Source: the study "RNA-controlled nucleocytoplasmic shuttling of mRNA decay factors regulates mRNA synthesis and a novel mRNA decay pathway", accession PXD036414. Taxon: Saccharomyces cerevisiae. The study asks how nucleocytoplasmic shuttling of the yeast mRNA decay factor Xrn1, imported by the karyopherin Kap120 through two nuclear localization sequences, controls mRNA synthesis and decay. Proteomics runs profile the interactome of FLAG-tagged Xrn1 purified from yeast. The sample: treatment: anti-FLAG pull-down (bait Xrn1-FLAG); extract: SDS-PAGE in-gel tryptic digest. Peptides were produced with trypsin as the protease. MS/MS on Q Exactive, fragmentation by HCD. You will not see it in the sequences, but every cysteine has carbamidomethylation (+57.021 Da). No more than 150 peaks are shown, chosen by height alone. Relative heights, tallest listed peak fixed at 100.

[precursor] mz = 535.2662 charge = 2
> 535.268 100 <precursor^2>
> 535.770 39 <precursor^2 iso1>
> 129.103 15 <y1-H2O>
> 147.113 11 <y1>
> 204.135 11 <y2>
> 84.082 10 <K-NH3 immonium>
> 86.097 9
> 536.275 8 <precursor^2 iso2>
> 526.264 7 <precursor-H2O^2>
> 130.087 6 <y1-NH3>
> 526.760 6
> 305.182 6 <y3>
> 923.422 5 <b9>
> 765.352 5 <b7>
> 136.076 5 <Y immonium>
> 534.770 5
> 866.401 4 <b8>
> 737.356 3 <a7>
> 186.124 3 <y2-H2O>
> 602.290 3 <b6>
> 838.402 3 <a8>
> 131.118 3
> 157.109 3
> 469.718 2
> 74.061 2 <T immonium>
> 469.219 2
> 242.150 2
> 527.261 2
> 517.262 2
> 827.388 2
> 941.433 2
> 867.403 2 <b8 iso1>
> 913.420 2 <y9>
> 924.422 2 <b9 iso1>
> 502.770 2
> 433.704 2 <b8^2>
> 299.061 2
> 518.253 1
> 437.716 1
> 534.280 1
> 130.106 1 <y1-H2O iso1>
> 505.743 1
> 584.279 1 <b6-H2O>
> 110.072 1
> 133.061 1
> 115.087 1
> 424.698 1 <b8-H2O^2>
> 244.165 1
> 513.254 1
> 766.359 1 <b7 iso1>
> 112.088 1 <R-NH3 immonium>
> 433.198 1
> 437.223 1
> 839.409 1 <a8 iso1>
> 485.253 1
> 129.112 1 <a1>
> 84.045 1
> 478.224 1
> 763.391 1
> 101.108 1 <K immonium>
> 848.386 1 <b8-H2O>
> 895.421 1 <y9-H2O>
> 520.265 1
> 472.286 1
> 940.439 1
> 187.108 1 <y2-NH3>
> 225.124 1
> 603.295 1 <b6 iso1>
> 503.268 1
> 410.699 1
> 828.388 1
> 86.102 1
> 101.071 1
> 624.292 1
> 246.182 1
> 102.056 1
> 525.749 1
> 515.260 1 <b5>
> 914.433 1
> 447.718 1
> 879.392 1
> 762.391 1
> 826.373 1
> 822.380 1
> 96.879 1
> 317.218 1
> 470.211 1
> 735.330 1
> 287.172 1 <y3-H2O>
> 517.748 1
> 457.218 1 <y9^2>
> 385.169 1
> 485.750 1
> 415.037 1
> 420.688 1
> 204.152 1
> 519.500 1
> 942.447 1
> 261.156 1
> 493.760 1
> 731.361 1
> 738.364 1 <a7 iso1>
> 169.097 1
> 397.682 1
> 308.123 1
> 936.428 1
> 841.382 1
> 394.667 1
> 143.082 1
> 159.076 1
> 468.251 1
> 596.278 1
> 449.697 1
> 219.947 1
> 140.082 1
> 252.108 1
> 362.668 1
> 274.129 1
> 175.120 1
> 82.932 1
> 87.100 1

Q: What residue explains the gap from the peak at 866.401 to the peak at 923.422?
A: A gap of 57.021 fits glycine (G), residue mass 57.021.

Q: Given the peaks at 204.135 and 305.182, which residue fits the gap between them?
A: Observed difference: 101.047. Matching residue: threonine (T). Residue mass: 101.048.

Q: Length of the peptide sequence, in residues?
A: 10 residues long.

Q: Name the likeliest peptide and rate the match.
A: RPSSSSYTGK
ID confidence: almost certain
Runners-up: none

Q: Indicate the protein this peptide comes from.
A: Serine/threonine-protein kinase KSP1 (KSP1, P38691), residues 589 to 598.

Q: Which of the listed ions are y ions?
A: y1, y2, y3 and y9.

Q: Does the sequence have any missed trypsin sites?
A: No, none.

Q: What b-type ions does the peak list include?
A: b5, b6, b7, b8 and b9.